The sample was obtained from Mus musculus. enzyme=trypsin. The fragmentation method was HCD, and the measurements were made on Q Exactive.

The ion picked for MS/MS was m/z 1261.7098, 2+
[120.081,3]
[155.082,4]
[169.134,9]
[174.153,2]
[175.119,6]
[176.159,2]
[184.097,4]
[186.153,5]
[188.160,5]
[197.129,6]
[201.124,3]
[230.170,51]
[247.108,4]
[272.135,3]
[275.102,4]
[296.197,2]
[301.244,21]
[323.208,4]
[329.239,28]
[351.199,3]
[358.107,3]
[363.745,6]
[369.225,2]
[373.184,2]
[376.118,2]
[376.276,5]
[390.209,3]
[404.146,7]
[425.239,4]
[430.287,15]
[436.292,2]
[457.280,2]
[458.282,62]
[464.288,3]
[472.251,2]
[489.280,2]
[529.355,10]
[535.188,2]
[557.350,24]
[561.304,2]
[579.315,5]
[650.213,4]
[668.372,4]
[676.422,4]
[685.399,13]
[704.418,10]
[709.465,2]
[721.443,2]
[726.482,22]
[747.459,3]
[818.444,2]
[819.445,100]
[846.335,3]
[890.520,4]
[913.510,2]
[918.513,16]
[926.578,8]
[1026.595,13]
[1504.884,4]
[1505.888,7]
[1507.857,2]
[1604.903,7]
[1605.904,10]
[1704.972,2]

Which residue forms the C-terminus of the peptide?
R (arginine).

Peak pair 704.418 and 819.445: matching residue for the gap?
The gap equals 115.027 and corresponds to aspartate (D), which has a residue mass of 115.027.

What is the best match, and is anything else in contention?
[+229.1629]-VEVFDVPGPVLDLK[+100.0160]PVVTNR (fairly high, 90%)

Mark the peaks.
819.45,b5
458.28,b2
230.17,whole tag
329.24,b1
557.35,b3
301.24,a1
918.51,b6
430.29,a2
685.40,y6
1026.60,y8
704.42,b4
1605.90,y14 isotope
529.36,a3
169.13,VP-CO internal
1604.90,y14
175.12,y1
197.13,VP internal
579.32,PGPVLD internal
890.52,a6
676.42,a4
155.08,PG internal
425.24,K[+100.0160]PV internal
668.37,y6-NH3
390.21,y3
120.08,imm(F)
464.29,PGPVL internal
272.14,y2-NH3
201.12,VT internal
489.28,y4
913.51,y7
1507.86,y13
296.20,PVV internal
373.18,y3-NH3
472.25,y4-NH3

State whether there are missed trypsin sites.
No site was missed.

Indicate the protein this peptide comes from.
Titin (Ttn, A2ASS6), residues 16980 to 16999.